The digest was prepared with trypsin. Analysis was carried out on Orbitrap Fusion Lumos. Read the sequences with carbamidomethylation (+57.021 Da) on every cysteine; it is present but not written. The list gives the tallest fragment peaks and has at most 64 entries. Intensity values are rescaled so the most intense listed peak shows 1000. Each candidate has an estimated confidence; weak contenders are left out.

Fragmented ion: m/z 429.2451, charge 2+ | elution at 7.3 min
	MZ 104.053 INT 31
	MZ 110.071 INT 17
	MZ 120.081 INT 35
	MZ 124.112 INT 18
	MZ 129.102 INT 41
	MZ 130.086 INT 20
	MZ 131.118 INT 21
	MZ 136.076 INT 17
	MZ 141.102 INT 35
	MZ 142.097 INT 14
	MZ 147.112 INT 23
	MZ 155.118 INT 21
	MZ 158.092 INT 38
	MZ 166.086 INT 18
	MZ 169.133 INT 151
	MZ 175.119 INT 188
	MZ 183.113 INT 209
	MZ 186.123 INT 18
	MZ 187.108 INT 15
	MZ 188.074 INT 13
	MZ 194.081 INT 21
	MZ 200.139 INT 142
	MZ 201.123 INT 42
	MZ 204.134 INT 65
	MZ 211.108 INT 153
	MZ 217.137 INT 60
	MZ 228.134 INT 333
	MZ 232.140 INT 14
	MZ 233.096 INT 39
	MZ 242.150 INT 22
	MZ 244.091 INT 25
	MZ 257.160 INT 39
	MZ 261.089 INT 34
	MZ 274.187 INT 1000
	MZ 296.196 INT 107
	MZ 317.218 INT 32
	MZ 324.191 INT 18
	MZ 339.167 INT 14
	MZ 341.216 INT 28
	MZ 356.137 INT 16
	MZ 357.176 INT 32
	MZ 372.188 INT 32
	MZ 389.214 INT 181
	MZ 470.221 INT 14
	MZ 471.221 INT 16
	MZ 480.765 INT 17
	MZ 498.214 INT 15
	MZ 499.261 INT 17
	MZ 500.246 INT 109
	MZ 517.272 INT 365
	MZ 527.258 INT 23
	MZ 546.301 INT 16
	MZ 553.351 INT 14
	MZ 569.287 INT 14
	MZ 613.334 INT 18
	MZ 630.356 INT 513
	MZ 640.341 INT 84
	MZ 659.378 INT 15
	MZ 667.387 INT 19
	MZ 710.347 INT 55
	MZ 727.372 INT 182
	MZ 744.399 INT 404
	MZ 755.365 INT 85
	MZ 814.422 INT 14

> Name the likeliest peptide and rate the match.
LNIQDVR
Certainty: high

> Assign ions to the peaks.
158.092 [y(1)-17] | 175.119 [y(1)] | 200.139 [a(2)] | 211.108 [b(2)-17] | 228.134 [b(2)] | 242.150 [int. IQ] | 244.091 [int. QD] | 257.160 [y(2)-17] | 274.187 [y(2)] | 324.191 [b(3)-17] | 341.216 [b(3)] | 357.176 [int. IQD] | 372.188 [y(3)-17] | 389.214 [y(3)] | 471.221 [int. NIQD] | 499.261 [y(4)-18] | 500.246 [y(4)-17] | 517.272 [y(4)] | 613.334 [y(5)-17] | 630.356 [y(5)] | 727.372 [y(6)-17] | 744.399 [y(6)]

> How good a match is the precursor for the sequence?
The expected m/z is 429.2456, making the error -1.2 ppm.